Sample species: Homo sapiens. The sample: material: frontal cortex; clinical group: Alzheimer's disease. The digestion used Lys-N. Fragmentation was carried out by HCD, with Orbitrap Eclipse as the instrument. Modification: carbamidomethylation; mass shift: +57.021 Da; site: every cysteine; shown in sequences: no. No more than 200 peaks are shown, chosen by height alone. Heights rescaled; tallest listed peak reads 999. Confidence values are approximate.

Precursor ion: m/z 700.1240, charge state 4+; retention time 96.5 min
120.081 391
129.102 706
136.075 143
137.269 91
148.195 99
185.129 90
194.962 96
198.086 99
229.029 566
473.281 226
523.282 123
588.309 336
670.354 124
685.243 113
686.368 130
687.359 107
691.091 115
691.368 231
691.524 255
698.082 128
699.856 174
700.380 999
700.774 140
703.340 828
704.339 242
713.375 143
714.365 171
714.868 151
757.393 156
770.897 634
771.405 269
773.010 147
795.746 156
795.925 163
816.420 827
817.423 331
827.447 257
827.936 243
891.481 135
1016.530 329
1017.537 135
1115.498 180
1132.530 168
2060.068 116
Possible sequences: {"KLNQEGSDNEKIALLQSLLDDANLR": 0.90}
Mods: none; Formula: C118H201N35O43; Mass error: +1.8 ppm; Share of listed intensity explained: 48%; Bond coverage: 11 of 24; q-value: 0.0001; Protein: Protein Hook homolog 3 (HOOK3, Q86VS8); Residues: 478-502; Protein's organism: Homo sapiens
Matched peaks: 703.340 -> y6, 816.420 -> y7, 770.897 -> b14^2, 588.309 -> y5, 817.423 -> y7 13C, 1016.530 -> y9, 771.405 -> b14^2 13C, 827.447 -> b15^2, 704.339 -> y6 13C, 473.281 -> y4, 1115.498 -> b10, 714.365 -> b13^2, 757.393 -> b7, 714.868 -> b13^2 13C, 891.481 -> b16^2, 1017.537 -> y9 13C, 670.354 -> b6, 185.129 -> internal IA